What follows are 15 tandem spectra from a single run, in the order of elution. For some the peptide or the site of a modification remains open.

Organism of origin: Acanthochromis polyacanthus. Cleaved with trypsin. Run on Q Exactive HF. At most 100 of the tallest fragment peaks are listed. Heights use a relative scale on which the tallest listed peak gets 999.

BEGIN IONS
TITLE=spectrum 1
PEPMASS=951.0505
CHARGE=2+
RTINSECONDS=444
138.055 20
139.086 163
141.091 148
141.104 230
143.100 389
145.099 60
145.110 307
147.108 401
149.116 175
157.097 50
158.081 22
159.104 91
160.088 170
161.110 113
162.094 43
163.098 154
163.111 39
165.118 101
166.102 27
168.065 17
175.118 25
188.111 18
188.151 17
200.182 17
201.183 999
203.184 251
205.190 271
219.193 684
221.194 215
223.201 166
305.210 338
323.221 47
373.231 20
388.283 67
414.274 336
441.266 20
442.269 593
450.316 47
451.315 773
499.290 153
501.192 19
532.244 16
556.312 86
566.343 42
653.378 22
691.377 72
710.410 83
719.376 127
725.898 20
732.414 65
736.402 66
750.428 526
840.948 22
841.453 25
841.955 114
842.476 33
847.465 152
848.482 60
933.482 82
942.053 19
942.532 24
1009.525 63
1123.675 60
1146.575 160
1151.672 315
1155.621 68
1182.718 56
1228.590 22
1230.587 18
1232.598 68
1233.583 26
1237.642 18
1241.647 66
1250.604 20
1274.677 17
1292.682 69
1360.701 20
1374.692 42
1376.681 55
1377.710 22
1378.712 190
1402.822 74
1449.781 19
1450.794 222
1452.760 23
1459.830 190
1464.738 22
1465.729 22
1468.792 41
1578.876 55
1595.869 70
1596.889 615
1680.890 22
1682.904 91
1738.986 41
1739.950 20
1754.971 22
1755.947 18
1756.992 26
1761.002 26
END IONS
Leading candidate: (+304.21)-HGGYK(+304.21)PSDK(+304.21) - 99%
Identified fragments: 305.210 [tag ion] | 414.274 [a1] | 442.269 [b1] | 451.315 [y1] | 499.290 [b2] | 556.312 [b3] | 566.343 [y2] | 653.378 [y3] | 691.377 [a4] | 710.410 [internal GGYK(+304.21)] | 719.376 [b4] | 725.898 [b8^2+] | 732.414 [y4-H2O] | 750.428 [y4] | 942.053 [prec-H2O^2+] | 942.532 [prec-NH3^2+] | 1123.675 [a5] | 1151.672 [b5] | 1182.718 [y5] | 1402.822 [y7] | 1450.794 [b8] | 1459.830 [y8]

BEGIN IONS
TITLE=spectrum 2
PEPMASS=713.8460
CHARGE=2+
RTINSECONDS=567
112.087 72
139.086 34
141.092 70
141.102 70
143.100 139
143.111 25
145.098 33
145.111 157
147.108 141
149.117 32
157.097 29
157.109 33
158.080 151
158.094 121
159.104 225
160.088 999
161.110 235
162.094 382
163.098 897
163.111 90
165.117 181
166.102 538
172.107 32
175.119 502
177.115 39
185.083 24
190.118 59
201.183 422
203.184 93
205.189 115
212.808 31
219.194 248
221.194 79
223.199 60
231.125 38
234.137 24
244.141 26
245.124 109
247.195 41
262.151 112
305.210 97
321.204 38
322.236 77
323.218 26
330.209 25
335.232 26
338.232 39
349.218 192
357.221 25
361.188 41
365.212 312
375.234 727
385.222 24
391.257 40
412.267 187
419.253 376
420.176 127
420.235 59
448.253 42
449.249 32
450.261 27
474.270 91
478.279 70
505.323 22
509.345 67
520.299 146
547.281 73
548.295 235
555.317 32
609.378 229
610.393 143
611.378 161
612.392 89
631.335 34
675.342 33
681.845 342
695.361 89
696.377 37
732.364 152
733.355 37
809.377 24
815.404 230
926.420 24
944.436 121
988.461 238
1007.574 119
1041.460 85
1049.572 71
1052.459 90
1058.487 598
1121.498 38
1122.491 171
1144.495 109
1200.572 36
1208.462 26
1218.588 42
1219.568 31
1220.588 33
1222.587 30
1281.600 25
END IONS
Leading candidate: (+304.21)-NEM(+15.99)GGAGDLSR - 99%
Identified fragments: 112.087 [immonium R-NH3] | 157.109 [y1-H2O] | 158.094 [y1-NH3] | 175.119 [y1] | 244.141 [y2-H2O] | 245.124 [y2-NH3] | 262.151 [y2] | 305.210 [tag ion] | 357.221 [y3-H2O] | 375.234 [y3] | 391.257 [a1] | 419.253 [b1] | 520.299 [a2] | 547.281 [y5] | 548.295 [b2] | 631.335 [b3-CH4SO] | 675.342 [y7] | 681.845 [prec-CH4SO^2+] | 732.364 [y8] | 809.377 [b5] | 815.404 [y9-CH4SO] | 944.436 [y10-CH4SO] | 988.461 [b8-CH4SO] | 1052.459 [b8]

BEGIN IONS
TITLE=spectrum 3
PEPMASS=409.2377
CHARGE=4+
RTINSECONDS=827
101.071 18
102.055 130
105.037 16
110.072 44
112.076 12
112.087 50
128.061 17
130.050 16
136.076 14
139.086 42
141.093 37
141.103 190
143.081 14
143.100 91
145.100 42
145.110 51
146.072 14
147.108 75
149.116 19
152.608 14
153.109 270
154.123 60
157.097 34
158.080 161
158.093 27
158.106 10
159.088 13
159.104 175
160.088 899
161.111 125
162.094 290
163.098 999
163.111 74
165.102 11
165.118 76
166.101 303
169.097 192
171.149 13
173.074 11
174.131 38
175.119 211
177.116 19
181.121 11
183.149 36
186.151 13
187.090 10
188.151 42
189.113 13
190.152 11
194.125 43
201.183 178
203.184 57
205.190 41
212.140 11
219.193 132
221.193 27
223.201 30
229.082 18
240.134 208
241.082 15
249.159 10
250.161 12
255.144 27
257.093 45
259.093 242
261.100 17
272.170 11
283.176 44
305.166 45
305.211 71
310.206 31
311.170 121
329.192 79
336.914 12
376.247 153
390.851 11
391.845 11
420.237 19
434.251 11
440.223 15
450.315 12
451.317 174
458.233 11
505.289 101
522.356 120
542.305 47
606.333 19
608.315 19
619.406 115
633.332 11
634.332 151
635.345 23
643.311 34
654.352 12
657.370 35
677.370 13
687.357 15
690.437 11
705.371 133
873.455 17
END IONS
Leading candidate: (+304.21)-AEEAPAAAPAK(+304.21) - 90%
Identified fragments: 102.055 [immonium E] | 305.211 [tag ion] | 310.206 [y3^2+] | 376.247 [b1] | 451.317 [y1] | 505.289 [b2] | 522.356 [y2] | 606.333 [a3] | 619.406 [y3] | 634.332 [b3] | 677.370 [a4] | 687.357 [b4-H2O] | 690.437 [y4] | 705.371 [b4] | 873.455 [b6]

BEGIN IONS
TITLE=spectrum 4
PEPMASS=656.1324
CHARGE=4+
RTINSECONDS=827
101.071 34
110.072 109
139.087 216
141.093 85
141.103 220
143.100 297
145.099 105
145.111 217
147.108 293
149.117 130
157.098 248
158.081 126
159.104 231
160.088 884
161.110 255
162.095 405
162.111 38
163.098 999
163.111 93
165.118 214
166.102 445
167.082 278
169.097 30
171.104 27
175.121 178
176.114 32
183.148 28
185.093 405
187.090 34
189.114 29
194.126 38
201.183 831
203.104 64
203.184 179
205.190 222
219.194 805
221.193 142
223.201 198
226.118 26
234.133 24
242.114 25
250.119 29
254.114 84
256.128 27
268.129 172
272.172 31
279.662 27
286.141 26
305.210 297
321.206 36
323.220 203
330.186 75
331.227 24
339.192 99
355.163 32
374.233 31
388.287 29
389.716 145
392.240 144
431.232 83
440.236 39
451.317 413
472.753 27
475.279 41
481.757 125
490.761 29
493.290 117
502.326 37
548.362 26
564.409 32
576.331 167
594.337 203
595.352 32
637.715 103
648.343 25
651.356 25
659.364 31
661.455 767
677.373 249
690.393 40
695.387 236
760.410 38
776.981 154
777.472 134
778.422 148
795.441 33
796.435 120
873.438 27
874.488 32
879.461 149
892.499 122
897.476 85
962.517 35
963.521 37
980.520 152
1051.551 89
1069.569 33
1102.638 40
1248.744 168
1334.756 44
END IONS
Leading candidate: (+304.21)-STTTTTTAPSSTSK(+304.21)PLK(+304.21) - 99%
Identified fragments: 256.128 [internal APS] | 305.210 [tag ion] | 331.227 [y3^2+] | 392.240 [b1] | 451.317 [y1] | 475.279 [b2-H2O] | 493.290 [b2] | 564.409 [y2] | 576.331 [b3-H2O] | 594.337 [b3] | 661.455 [y3] | 677.373 [b4-H2O] | 695.387 [b4] | 776.981 [y9^2+] | 778.422 [b5-H2O] | 796.435 [b5] | 879.461 [b6-H2O] | 892.499 [internal PSSTSK(+304.21)] | 897.476 [b6] | 980.520 [b7-H2O] | 1051.551 [b8-H2O] | 1069.569 [b8]

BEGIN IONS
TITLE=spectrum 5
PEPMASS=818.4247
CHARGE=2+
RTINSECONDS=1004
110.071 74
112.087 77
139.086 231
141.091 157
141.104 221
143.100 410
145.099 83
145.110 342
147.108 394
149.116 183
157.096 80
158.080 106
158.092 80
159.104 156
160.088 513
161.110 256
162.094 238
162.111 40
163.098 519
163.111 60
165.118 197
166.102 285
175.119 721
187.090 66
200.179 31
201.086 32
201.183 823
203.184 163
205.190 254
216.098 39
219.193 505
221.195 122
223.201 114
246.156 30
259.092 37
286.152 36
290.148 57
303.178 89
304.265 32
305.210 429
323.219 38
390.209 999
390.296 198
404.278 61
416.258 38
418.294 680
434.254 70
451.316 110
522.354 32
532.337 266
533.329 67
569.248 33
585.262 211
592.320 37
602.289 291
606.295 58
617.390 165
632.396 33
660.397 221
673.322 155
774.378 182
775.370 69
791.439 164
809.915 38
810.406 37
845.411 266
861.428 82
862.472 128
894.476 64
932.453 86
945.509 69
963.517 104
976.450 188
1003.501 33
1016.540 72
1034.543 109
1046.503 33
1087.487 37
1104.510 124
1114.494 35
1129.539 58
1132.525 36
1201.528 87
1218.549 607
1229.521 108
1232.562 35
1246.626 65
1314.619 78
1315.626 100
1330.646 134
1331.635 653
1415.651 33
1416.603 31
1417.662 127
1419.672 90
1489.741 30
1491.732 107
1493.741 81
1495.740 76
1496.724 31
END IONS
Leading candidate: (+304.21)-INQMATAPDSQR - 99%
Identified fragments: 112.087 [immonium R-NH3] | 158.092 [y1-NH3] | 175.119 [y1] | 286.152 [y2-NH3] | 303.178 [y2] | 305.210 [tag ion] | 390.209 [y3] | 390.296 [a1] | 418.294 [b1] | 532.337 [b2] | 585.262 [y5-NH3] | 602.289 [y5] | 632.396 [a3] | 660.397 [b3] | 673.322 [y6] | 774.378 [y7] | 791.439 [b4] | 809.915 [prec-NH3^2+] | 845.411 [y8] | 862.472 [b5] | 945.509 [b6-H2O] | 963.517 [b6] | 976.450 [y9] | 1016.540 [b7-H2O] | 1034.543 [b7] | 1087.487 [y10-NH3] | 1104.510 [y10] | 1201.528 [y11-NH3] | 1218.549 [y11] | 1246.626 [b9]

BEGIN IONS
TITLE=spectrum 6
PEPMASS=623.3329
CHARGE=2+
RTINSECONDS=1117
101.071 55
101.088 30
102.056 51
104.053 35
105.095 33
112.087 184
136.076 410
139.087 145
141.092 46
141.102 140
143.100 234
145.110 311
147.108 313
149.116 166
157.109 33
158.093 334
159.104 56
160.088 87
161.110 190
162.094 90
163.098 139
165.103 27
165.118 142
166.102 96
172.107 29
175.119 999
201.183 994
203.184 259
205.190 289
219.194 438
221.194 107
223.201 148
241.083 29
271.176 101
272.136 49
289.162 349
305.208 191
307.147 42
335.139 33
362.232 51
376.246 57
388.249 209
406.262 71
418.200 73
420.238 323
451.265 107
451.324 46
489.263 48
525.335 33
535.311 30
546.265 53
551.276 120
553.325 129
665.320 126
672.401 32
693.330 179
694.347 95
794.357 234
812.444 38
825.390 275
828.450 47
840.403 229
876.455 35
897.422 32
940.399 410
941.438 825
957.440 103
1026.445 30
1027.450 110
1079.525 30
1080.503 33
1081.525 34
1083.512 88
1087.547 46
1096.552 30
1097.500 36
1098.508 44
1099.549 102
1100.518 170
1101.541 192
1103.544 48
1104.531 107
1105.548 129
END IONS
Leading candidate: (+304.21)-TFFQEGGR - 90%
Identified fragments: 101.071 [immonium Q] | 102.056 [immonium E] | 112.087 [immonium R-NH3] | 157.109 [y1-H2O] | 158.093 [y1-NH3] | 175.119 [y1] | 272.136 [y3-NH3] | 289.162 [y3] | 406.262 [b1] | 418.200 [y4] | 525.335 [a2] | 535.311 [b2-H2O] | 546.265 [y5] | 553.325 [b2] | 672.401 [a3] | 693.330 [y6] | 828.450 [b4] | 840.403 [y7]

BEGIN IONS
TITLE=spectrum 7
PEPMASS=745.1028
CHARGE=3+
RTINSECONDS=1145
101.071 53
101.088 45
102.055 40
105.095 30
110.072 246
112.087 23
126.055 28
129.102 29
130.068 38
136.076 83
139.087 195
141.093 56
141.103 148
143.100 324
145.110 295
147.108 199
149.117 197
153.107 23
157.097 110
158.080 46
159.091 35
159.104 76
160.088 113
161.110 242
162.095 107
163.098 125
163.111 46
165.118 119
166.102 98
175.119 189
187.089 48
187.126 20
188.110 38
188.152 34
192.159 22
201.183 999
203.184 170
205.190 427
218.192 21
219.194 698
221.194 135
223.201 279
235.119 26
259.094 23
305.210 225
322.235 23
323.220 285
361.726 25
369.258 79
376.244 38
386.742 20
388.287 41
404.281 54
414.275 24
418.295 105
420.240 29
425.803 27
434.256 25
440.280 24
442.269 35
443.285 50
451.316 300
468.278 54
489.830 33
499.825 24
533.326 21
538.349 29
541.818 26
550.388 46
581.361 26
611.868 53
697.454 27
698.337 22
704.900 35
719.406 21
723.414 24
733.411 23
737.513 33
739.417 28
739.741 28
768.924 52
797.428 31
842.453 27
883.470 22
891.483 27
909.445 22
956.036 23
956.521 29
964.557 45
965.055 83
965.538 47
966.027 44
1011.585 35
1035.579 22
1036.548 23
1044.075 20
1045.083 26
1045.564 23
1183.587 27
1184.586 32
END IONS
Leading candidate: (+304.21)-K(+304.21)LQEDGEQFVK(+304.21) - 90%
Identified fragments: 101.071 [immonium Q] | 102.055 [immonium E] | 305.210 [tag ion] | 369.258 [b1^2+] | 425.803 [b2^2+] | 451.316 [y1] | 489.830 [b3^2+] | 550.388 [y2] | 611.868 [b5^2+] | 697.454 [y3] | 704.900 [b7^2+] | 737.513 [b1] | 739.417 [prec-NH3^3+] | 768.924 [b8^2+] | 842.453 [b9^2+] | 883.470 [b10-NH3^2+] | 1011.585 [y6]

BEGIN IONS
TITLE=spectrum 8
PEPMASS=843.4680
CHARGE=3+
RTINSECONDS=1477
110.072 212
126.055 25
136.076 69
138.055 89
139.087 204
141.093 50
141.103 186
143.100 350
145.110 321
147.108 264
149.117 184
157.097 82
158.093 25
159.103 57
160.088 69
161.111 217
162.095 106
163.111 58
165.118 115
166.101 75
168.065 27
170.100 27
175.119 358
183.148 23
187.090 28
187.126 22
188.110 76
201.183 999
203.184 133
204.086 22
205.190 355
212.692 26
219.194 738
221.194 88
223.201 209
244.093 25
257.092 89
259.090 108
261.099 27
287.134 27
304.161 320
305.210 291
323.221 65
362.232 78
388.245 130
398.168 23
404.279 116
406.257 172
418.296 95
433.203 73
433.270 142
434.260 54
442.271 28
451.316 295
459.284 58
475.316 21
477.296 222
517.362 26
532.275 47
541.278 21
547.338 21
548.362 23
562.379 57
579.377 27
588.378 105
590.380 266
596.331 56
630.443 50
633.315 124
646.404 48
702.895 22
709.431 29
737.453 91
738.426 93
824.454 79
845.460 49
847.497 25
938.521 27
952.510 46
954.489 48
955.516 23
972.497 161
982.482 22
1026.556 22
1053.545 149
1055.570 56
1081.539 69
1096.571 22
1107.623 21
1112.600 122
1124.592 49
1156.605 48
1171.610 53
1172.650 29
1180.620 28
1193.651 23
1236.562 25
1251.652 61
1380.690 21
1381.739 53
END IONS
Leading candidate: (+304.21)-TAIFSNDAK(+304.21)EPITVEER - 99%
Identified fragments: 158.093 [y1-NH3] | 175.119 [y1] | 287.134 [y2-NH3] | 304.161 [y2] | 305.210 [tag ion] | 406.257 [b1] | 433.203 [y3] | 459.284 [b2-H2O] | 477.296 [b2] | 532.275 [y4] | 562.379 [a3] | 590.380 [b3] | 633.315 [y5] | 702.895 [y9^2+] | 737.453 [b4] | 738.426 [y10^2+] | 938.521 [b6] | 954.489 [y8-H2O] | 972.497 [y8] | 1026.556 [y15^2+] | 1053.545 [b7] | 1124.592 [b8]

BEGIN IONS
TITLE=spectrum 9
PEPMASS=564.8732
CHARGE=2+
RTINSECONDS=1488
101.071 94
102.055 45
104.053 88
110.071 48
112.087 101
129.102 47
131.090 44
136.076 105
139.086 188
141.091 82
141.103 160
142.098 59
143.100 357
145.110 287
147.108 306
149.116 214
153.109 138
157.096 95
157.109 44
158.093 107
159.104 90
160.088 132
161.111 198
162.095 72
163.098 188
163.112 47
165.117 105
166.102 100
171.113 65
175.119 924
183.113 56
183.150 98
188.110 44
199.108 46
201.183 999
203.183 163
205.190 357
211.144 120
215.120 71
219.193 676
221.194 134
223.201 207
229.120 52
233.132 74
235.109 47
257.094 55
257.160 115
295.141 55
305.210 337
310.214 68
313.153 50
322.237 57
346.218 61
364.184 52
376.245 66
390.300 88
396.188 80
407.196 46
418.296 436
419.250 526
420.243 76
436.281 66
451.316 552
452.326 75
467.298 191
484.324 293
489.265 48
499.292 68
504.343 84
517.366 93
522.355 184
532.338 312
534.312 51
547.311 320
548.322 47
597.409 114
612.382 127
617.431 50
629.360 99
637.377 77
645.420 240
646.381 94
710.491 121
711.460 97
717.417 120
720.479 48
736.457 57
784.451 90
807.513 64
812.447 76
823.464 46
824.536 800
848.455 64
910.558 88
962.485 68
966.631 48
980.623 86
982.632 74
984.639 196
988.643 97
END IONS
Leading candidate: (+304.21)-NLIPIVR - 60%; alternatively (+304.21)-NILPLVR - 20%
Identified fragments, assuming the first: 112.087 [immonium R-NH3] | 157.109 [y1-H2O] | 158.093 [y1-NH3] | 175.119 [y1] | 257.160 [y2-NH3] | 305.210 [tag ion] | 310.214 [internal PIV] | 419.250 [b1] | 467.298 [y4-NH3] | 484.324 [y4] | 504.343 [a2] | 532.338 [b2] | 597.409 [y5] | 617.431 [a3] | 645.420 [b3] | 710.491 [y6]

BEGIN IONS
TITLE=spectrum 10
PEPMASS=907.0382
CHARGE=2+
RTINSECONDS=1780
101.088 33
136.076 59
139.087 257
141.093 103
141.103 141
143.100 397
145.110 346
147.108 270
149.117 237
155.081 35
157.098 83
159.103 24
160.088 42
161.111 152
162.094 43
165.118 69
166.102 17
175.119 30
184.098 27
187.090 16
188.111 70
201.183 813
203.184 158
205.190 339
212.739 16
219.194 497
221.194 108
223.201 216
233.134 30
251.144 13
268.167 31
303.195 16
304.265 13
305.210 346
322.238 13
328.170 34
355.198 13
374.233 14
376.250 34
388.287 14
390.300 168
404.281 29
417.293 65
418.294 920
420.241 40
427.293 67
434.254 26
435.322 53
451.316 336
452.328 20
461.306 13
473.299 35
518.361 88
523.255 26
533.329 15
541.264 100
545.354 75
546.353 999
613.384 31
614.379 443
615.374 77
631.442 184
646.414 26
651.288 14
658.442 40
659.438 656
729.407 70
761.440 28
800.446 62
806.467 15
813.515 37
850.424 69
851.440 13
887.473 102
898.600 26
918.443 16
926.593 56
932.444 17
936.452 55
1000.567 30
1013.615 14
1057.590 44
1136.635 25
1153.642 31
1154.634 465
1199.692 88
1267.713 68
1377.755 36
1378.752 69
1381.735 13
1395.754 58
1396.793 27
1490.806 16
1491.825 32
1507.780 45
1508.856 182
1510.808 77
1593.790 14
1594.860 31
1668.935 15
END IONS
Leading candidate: (+304.21)-IQLPGLSADYK(+304.21) - 99%
Identified fragments: 136.076 [immonium Y] | 155.081 [internal PG] | 268.167 [internal LPG] | 305.210 [tag ion] | 355.198 [internal PGLS] | 390.300 [a1] | 418.294 [b1] | 451.316 [y1] | 518.361 [a2] | 546.353 [b2] | 614.379 [y2] | 631.442 [a3] | 659.438 [b3] | 729.407 [y3] | 800.446 [y4] | 813.515 [b5] | 887.473 [y5] | 898.600 [a6] | 926.593 [b6] | 1000.567 [y6] | 1013.615 [b7] | 1057.590 [y7] | 1136.635 [y8-H2O] | 1154.634 [y8] | 1199.692 [b9] | 1267.713 [y9] | 1377.755 [y10-H2O] | 1378.752 [y10-NH3] | 1395.754 [y10]

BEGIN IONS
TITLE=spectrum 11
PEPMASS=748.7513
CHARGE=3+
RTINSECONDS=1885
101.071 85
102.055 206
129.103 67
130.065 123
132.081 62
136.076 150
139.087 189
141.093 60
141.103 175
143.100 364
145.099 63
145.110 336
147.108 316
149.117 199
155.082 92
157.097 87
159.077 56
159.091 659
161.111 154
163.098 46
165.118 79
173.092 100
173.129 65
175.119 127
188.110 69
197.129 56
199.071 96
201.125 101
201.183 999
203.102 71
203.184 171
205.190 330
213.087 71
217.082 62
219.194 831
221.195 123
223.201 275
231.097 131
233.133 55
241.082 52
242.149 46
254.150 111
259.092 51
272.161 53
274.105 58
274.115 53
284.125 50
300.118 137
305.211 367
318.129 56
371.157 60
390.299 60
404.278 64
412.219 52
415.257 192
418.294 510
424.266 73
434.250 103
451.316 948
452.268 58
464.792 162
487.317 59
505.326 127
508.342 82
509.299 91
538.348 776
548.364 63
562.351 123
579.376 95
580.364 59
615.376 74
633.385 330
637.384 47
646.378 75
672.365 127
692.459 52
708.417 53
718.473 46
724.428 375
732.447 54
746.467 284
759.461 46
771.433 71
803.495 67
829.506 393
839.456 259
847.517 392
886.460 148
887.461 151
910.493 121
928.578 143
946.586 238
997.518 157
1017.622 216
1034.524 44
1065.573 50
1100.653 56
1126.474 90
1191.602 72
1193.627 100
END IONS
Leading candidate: (+304.21)-LSQLTVATESADWSK(+304.21) - 99%
Identified fragments: 101.071 [immonium Q] | 102.055 [immonium E] | 159.091 [immonium W] | 254.150 [internal TVA-H2O] | 272.161 [internal TVA] | 300.118 [internal TES-H2O] | 305.211 [tag ion] | 318.129 [internal TES] | 390.299 [a1] | 418.294 [b1] | 451.316 [y1] | 487.317 [b2-H2O] | 505.326 [b2] | 538.348 [y2] | 615.376 [b3-H2O] | 633.385 [b3] | 718.473 [a4] | 724.428 [y3] | 746.467 [b4] | 829.506 [b5-H2O] | 839.456 [y4] | 847.517 [b5] | 910.493 [y5] | 928.578 [b6-H2O] | 946.586 [b6] | 997.518 [y6] | 1017.622 [b7] | 1100.653 [b8-H2O]

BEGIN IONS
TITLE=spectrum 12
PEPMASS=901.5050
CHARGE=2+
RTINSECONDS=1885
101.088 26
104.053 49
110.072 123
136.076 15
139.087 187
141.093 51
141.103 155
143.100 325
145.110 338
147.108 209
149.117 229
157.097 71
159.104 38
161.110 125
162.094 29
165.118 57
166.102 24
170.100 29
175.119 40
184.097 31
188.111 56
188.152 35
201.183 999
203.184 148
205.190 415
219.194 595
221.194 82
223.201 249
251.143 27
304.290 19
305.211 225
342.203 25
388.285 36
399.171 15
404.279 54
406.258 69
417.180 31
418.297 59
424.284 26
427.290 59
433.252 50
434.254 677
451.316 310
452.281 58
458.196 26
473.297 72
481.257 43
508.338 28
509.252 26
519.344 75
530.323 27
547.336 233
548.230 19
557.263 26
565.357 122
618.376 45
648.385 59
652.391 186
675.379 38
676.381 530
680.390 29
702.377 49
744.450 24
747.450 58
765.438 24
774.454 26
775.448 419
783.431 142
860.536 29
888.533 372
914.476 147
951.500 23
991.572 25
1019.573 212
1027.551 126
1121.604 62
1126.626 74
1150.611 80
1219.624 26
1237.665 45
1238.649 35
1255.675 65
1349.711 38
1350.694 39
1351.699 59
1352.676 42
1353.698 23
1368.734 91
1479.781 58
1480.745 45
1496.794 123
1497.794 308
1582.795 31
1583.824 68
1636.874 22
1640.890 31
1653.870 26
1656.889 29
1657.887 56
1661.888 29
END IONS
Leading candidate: (+304.21)-ELEVLMMSNK(+304.21) - 99%
Identified fragments: 104.053 [immonium M] | 305.211 [tag ion] | 342.203 [internal LEV] | 406.258 [a1] | 434.254 [b1] | 451.316 [y1] | 519.344 [a2] | 547.336 [b2] | 565.357 [y2] | 648.385 [a3] | 652.391 [y3] | 676.381 [b3] | 747.450 [a4] | 775.448 [b4] | 783.431 [y4] | 860.536 [a5] | 888.533 [b5] | 914.476 [y5] | 991.572 [a6] | 1019.573 [b6] | 1027.551 [y6] | 1126.626 [y7] | 1150.611 [b7] | 1219.624 [b8-H2O] | 1238.649 [y8-NH3] | 1255.675 [y8] | 1351.699 [b9] | 1368.734 [y9]

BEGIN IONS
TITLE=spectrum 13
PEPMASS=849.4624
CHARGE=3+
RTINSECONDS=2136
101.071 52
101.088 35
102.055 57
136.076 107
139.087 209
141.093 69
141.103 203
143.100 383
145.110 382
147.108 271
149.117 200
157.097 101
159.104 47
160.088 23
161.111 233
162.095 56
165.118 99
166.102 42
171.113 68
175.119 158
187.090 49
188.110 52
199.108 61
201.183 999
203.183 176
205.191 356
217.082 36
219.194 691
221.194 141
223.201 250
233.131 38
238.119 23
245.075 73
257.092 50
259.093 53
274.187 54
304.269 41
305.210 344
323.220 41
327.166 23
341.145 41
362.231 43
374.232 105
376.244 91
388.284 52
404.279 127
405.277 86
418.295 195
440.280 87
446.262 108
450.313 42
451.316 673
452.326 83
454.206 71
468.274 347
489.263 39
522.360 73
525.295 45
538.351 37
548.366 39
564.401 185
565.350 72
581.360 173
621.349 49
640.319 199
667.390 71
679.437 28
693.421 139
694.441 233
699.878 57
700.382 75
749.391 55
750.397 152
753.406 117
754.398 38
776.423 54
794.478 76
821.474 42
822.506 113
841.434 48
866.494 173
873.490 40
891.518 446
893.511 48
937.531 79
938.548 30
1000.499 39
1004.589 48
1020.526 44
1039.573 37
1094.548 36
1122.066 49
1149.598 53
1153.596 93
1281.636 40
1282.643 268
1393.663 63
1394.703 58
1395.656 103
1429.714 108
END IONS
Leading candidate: (+304.21)-YLIQDTDEFILPTGANK(+304.21) - 90%
Identified fragments: 101.071 [immonium Q] | 102.055 [immonium E] | 136.076 [immonium Y] | 305.210 [tag ion] | 327.166 [internal PTGA] | 440.280 [a1] | 446.262 [y6^2+] | 451.316 [y1] | 468.274 [b1] | 565.350 [y2] | 581.360 [b2] | 693.421 [y4] | 694.441 [b3] | 794.478 [y5] | 822.506 [b4] | 891.518 [y6] | 937.531 [b5] | 1004.589 [y7] | 1153.596 [b7] | 1282.643 [b8] | 1429.714 [b9]

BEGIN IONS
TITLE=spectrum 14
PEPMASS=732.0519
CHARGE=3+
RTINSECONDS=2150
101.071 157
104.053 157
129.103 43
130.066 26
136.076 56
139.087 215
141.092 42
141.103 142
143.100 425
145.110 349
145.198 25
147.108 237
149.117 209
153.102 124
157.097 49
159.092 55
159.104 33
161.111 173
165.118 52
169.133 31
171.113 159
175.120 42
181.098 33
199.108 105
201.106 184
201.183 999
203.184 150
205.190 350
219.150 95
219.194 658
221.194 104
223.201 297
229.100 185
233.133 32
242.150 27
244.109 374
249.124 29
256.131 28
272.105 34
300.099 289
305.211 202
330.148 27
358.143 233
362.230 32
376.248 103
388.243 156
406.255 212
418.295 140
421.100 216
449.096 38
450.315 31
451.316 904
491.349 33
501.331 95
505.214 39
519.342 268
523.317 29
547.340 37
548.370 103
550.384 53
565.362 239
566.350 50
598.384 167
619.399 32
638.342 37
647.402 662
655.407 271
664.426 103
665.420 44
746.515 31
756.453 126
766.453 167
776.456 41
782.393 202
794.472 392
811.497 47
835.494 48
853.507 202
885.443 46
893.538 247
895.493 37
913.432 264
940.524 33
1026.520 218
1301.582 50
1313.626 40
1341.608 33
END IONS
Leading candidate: (+304.21)-AFDSGMLPMEFVNK(+304.21) - 99%
Identified fragments: 104.053 [immonium M] | 305.211 [tag ion] | 358.143 [internal PME] | 376.248 [b1] | 406.255 [y4^2+] | 451.316 [y1] | 523.317 [b2] | 565.362 [y2] | 638.342 [b3] | 647.402 [y3-NH3] | 664.426 [y3] | 782.393 [b5] | 794.472 [y4-NH3] | 811.497 [y4] | 885.443 [a6] | 913.432 [b6] | 940.524 [y5] | 1026.520 [b7]

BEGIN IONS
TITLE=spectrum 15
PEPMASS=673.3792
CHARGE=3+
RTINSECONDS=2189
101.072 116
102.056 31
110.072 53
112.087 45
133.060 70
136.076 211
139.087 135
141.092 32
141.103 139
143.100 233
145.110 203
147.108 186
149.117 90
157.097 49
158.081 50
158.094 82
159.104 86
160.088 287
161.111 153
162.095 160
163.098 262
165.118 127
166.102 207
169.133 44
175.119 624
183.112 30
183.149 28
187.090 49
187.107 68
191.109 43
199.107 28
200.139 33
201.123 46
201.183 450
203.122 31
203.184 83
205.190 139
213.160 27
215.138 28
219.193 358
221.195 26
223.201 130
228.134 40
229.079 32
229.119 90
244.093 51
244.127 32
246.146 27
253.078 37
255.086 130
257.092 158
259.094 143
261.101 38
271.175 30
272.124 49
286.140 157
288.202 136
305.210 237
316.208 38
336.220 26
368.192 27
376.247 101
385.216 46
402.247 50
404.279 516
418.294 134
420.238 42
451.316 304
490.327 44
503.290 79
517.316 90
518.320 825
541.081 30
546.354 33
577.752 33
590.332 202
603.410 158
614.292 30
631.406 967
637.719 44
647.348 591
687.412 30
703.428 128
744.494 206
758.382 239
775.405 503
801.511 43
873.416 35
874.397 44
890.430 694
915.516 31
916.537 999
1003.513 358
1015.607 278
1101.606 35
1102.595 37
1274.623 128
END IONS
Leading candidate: (+304.21)-VNIIGDVIDQGSTNLR - 99%
Identified fragments: 101.072 [immonium Q] | 112.087 [immonium R-NH3] | 158.094 [y1-NH3] | 175.119 [y1] | 200.139 [internal NI-CO] | 201.123 [internal ID-CO] | 213.160 [internal VI] | 228.134 [internal NI] | 229.119 [internal ID] | 244.093 [internal DQ] | 271.175 [y2-NH3] | 272.124 [internal GDV] | 286.140 [internal IGD] | 288.202 [y2] | 305.210 [tag ion] | 385.216 [y3-NH3] | 402.247 [y3] | 404.279 [b1] | 490.327 [a2] | 503.290 [y4] | 518.320 [b2] | 590.332 [y5] | 603.410 [a3] | 631.406 [b3] | 647.348 [y6] | 744.494 [b4] | 758.382 [y7-NH3] | 775.405 [y7] | 801.511 [b5] | 873.416 [y8-NH3] | 890.430 [y8] | 916.537 [b6] | 1003.513 [y9] | 1015.607 [b7] | 1102.595 [y10] | 1274.623 [y12]